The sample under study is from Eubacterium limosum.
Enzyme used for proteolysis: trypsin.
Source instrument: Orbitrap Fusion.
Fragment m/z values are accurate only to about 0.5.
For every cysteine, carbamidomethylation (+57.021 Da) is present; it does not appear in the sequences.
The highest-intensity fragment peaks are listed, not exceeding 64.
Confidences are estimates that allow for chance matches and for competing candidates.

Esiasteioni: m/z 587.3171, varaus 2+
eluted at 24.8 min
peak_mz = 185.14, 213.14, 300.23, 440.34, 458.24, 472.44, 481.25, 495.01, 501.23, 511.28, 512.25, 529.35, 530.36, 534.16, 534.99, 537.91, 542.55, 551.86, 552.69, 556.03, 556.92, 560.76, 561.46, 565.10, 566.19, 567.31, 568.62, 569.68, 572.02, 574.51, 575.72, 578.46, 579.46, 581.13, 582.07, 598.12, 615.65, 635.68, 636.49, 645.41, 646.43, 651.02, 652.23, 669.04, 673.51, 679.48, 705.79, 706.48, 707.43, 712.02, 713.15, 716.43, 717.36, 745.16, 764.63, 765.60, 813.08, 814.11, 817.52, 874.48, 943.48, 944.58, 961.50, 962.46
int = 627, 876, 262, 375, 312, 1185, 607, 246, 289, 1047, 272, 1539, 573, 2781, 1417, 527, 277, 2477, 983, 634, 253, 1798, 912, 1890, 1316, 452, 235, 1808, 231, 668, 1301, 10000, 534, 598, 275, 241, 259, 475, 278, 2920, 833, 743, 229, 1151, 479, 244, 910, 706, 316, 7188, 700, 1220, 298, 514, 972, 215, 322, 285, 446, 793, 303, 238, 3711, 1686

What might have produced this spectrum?
VLSGTAPEMLR
Conf.: secure

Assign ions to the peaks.
578.46 parent-H2O(2+), 961.50 y9, 645.41 y5, 962.46 y9 iso1, 529.35 b6, 716.43 y6, 472.44 y9-H2O(2+), 511.28 b6-H2O, 213.14 b2, 646.43 y5 iso1, 874.48 y8, 185.14 a2, 481.25 y9(2+), 537.91 y10(2+), 817.52 y7, 440.34 b5-H2O, 458.24 b5, 943.48 y9-H2O, 717.36 y6 iso1, 512.25 b6-H2O iso1, 300.23 b3

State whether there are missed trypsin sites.
The peptide contains none.

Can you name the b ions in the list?
b2, b3, b5 and b6.